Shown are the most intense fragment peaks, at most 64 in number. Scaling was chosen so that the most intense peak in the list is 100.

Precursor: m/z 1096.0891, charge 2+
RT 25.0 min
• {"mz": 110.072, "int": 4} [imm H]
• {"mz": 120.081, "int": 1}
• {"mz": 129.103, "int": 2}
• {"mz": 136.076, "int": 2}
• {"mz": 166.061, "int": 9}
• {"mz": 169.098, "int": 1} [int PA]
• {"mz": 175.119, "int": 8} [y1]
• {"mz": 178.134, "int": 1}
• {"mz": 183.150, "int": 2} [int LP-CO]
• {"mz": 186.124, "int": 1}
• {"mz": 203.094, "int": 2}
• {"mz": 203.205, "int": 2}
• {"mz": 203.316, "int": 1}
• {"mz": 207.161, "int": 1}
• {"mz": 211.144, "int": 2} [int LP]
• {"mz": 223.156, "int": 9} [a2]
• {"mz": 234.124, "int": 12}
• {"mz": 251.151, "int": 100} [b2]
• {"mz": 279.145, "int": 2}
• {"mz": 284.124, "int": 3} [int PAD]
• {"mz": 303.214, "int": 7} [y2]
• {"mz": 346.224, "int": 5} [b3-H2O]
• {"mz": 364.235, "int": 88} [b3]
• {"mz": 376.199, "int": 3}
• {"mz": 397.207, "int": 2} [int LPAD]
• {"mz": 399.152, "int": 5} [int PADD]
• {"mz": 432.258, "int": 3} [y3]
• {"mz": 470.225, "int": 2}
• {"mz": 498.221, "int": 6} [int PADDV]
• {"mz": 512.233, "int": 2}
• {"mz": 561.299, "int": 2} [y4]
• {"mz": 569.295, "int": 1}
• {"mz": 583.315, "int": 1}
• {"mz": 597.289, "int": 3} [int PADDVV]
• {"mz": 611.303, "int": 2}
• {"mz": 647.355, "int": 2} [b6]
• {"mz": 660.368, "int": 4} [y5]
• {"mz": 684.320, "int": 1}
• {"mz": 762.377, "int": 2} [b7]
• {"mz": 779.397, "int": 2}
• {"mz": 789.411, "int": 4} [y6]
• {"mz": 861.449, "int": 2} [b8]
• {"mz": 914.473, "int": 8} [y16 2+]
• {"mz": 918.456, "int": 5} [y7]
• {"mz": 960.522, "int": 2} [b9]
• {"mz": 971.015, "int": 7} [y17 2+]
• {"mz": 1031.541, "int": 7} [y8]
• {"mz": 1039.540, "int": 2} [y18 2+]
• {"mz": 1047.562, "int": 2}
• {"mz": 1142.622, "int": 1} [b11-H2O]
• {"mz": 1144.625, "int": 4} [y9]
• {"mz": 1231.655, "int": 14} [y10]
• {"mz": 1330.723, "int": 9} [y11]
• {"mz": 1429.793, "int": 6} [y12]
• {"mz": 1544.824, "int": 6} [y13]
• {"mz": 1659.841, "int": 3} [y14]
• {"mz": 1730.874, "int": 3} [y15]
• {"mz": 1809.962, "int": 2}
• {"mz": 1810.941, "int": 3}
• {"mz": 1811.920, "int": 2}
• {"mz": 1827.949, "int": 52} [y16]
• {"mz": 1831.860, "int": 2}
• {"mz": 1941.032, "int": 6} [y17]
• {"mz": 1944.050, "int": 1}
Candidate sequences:
#1 LHLPADDVVSIIEEVEEKR | near certain
Modified residues: none
Molecular formula: C96H159N25O33
Matched intensity: 87%
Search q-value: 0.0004
Neutral mass: 2190.164 Da
Order not fixed by the main ion series: none

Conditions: The study's record names Homo sapiens and Mus musculus. The sample: strain: SH-SY5Y; material: SH-SY5Y cells differentiated into neurons; genotype: wild type; treatment: anti-sacsin immunoprecipitation; extract: sacsin immunoprecipitation eluate; method: Q Exactive HF. Digest: trypsin. Fragmentation type: HCD.